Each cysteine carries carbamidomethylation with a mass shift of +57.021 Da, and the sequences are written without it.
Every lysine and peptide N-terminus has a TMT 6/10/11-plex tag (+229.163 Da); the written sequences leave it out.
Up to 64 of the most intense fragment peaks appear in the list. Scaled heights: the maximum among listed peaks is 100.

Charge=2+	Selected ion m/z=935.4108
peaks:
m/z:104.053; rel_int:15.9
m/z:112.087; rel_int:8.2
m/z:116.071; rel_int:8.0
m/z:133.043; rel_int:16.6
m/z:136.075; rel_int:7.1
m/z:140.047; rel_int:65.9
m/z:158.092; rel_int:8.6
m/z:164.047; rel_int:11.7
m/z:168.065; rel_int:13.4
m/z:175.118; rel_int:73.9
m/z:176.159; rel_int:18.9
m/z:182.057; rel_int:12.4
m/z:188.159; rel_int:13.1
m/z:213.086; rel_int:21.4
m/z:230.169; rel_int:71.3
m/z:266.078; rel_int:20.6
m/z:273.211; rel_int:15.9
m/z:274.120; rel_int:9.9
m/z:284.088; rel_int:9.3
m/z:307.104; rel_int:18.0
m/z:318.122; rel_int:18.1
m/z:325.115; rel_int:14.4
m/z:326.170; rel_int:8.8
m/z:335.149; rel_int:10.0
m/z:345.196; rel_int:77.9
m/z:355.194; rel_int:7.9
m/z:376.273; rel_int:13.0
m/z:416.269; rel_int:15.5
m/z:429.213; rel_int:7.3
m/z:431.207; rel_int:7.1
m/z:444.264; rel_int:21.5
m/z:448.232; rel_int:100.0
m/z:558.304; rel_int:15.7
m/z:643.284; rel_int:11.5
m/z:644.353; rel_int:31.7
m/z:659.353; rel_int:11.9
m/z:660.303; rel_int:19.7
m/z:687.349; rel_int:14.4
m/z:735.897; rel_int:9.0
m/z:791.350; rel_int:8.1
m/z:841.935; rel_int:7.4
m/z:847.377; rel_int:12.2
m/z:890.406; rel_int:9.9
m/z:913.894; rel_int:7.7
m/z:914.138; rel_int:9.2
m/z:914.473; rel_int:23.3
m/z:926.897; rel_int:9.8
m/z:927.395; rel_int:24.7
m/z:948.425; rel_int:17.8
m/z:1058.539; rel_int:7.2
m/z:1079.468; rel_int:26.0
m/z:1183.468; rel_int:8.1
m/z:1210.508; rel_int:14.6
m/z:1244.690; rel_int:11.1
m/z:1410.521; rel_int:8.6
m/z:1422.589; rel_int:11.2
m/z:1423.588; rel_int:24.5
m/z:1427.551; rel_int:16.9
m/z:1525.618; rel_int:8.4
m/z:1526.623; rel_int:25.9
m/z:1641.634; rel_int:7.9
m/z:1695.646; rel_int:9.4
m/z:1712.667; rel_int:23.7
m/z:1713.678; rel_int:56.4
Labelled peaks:
| m/z | ion |
|---|---|
| 175.12 | y1+ +R |
| 335.15 | y2+ +C |
| 448.23 | y3+ +L |
| 791.35 | y6+ +MPD |
| 1183.47 | y9+ +CTM |
| 1525.62 | y12+ +VNE |
| 345.20 | b1+ +D |
| 444.26 | b2+ +V |
| 558.30 | b3+ +N |
| 687.35 | b4+ +E |
| 847.38 | b5+ +C |
| 948.43 | b6+ +T |
| 1079.47 | b7+ +M |
| 1210.51 | b8+ +M |
| 1422.59 | b10+ +PD |
| 158.09 | y1-NH3+ |
| 318.12 | y2-NH3+ |
| 431.21 | y3-NH3+ |
| 643.28 | y5-NH3+ |
| 416.27 | a2+ |
| 659.35 | a4+ |
| 926.90 | prec-NH3++ |
| 213.09 | internal-PD |
| 274.12 | internal-LC |
| 326.17 | internal-PDL |
| 104.05 | imm(M) |
| 112.09 | imm(R-NH3) |
| 133.04 | imm(C(cam)) |
| 230.17 | whole tag |
Proposed peptide: DVNECTMMPDLCR - very high, 99%
Chemical formula: C71[13C]4H125N20[15N]O26S4
Monoisotopic mass: 1868.8092 Da
Error: -1.2 ppm
Matched intensity: 53%
Backbone bonds with an ion: 11 of 12
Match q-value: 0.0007
Source protein: Uncharacterized protein (NEMVEDRAFT_v1g212, A7SBZ1)
Organism: Nematostella vectensis
Observed mass: 1868.807 Da
Peptide ends: one end was not made by the enzyme

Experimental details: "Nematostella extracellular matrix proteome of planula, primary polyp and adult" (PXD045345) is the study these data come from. Origin (species): Nematostella vectensis. The proteins had been digested by trypsin. Instrument for these spectra: Q Exactive.